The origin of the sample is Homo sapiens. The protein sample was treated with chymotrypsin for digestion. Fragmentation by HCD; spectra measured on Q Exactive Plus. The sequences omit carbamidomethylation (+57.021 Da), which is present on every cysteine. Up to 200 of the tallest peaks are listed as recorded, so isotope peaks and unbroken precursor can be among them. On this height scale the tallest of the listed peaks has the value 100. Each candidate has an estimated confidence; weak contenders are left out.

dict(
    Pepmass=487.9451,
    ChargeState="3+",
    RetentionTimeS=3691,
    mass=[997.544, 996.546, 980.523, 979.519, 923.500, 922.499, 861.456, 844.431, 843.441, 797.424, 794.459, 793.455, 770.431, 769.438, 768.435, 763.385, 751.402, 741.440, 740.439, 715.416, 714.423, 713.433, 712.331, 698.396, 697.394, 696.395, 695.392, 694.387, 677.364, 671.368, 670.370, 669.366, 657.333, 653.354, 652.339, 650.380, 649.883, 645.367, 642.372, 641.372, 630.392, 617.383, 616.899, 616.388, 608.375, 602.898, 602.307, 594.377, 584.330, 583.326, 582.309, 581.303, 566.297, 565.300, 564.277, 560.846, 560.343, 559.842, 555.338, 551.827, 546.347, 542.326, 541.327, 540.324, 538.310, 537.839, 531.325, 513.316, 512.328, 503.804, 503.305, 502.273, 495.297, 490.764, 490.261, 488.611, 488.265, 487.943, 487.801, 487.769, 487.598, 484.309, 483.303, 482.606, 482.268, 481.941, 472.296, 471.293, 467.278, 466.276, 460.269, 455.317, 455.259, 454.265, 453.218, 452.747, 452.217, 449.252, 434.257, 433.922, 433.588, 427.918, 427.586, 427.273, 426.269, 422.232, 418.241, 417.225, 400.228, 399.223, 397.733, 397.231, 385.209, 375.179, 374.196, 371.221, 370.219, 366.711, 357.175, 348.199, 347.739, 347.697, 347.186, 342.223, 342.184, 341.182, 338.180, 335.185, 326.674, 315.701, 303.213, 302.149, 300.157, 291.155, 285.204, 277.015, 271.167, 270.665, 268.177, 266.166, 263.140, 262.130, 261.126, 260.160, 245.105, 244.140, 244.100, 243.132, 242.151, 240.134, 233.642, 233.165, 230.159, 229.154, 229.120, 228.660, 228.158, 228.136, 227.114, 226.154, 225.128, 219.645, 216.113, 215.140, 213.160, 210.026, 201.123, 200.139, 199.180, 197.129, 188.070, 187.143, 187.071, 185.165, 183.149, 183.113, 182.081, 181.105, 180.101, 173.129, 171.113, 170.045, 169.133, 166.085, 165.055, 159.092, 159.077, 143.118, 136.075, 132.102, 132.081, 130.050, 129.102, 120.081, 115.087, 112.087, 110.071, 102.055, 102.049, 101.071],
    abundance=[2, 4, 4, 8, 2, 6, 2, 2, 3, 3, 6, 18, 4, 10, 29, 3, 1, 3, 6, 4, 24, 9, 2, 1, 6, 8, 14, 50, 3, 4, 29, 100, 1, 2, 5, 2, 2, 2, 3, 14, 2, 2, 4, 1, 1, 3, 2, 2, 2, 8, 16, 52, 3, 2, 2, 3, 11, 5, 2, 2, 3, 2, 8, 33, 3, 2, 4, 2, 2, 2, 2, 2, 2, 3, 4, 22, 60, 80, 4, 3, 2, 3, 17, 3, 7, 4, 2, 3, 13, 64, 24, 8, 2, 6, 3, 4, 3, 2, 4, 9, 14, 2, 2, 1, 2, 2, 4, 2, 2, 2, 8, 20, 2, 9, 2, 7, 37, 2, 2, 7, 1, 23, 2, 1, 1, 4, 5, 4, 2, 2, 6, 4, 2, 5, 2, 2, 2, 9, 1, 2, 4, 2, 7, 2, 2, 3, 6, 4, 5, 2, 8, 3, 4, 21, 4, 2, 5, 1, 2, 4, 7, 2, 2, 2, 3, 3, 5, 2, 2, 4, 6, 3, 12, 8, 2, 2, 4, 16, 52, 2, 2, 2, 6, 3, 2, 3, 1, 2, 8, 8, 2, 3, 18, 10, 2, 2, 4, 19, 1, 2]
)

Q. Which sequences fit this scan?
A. RVNIGEVLDKRY
Confidence: 99%

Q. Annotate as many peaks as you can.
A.
mz,ion
102.055,imm(E)
112.087,imm(R-NH3)
120.081,b2-NH3++
136.075,imm(Y)
143.118,internal IG-CO
159.077,internal GE-CO
171.113,internal IG
182.081,y1
185.165,internal VL-CO
187.071,internal GE
201.123,internal EV-CO
213.160,internal VL
225.128,y3-NH3++
229.120,internal EV
233.642,y3++
270.665,b5++
271.167,b5++ iso1
285.204,internal KR
291.155,y4++
300.157,internal IGE
326.674,b6-NH3++
335.185,b6++
338.180,y2
342.223,a3
347.697,y5++
348.199,y5++ iso1
370.219,b3
371.221,b3 iso1
397.231,y6++
397.733,y6++ iso1
399.223,internal IGEV
400.228,internal DKR
449.252,y3-NH3
452.747,y7-H2O++
466.276,y3
467.278,y3 iso1
481.941,parent-H2O+++
482.268,parent-NH3+++
482.606,parent-NH3+++ iso1
483.303,b4
484.309,b4 iso1
487.943,parent+++
490.261,y8++
490.764,y8++ iso1
512.328,a5
513.316,internal LDKR
540.324,b5
541.327,b5 iso1
542.326,b5 iso2
564.277,y4-NH3
581.303,y4
582.309,y4 iso1
641.372,a6
642.372,a6 iso1
652.339,b6-NH3
653.354,y11++
669.366,b6
670.370,b6 iso1
671.368,b6 iso2
677.364,y5-NH3
694.387,y5
695.392,y5 iso1
696.395,y5 iso2
697.394,y5 iso3
740.439,a7
741.440,a7 iso1
751.402,b7-NH3
768.435,b7
769.438,b7 iso1
793.455,y6
794.459,y6 iso1
922.499,y7
923.500,y7 iso1
979.519,y8
980.523,y8 iso1
996.546,b9
997.544,b9 iso1

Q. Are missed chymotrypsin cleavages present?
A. Yes; the enzyme missed 1, after L8.

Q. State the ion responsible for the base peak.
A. That peak, m/z 669.366, is b6: the first 6 residues (RVNIGE), charge 1+.

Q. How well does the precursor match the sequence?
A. Theoretical m/z 487.9439; mass error +2.4 ppm.